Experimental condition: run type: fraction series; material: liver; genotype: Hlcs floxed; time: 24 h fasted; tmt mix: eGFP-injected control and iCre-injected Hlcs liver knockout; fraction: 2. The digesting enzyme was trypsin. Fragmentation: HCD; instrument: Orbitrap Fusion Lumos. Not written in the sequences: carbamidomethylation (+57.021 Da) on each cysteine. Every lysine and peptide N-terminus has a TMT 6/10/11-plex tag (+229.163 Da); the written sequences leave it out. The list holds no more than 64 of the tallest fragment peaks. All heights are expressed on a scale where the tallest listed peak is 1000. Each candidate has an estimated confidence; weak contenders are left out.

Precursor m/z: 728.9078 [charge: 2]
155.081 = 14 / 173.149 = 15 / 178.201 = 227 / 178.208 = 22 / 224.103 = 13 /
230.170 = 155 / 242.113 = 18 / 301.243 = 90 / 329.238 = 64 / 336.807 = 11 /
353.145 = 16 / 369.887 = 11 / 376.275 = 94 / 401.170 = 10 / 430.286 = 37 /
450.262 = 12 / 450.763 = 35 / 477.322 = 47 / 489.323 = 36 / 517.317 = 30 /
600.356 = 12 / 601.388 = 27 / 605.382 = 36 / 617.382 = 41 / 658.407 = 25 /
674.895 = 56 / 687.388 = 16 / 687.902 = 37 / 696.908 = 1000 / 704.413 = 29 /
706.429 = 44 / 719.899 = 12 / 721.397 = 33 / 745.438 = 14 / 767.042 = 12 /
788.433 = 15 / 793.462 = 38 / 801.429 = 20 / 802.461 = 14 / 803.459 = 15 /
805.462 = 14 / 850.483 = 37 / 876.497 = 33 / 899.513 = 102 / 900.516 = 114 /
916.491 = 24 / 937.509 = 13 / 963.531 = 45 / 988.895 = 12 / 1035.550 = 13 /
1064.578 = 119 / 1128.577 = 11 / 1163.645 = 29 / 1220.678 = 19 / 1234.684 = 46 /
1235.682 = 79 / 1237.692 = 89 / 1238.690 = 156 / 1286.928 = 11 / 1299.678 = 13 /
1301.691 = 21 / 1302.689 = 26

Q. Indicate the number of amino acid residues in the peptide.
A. It contains 9 residues.

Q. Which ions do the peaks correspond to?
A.
376.275,y1
477.322,y2
605.382,y3
706.429,y4
793.462,y5
1128.577,y8
329.238,b1
430.286,b2
517.317,b3
876.497,y6-CH4SO
963.531,y7-CH4SO
1064.578,y8-CH4SO
600.356,b4-CH4SO
687.388,b5-CH4SO
788.433,b6-CH4SO
916.491,b7-CH4SO
301.243,a1
489.323,a3
696.908,precursor-CH4SO++
719.899,precursor-H2O++
230.170,cleaved tag

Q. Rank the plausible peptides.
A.
1. VTSM[+15.9949]STQTK, probability 99%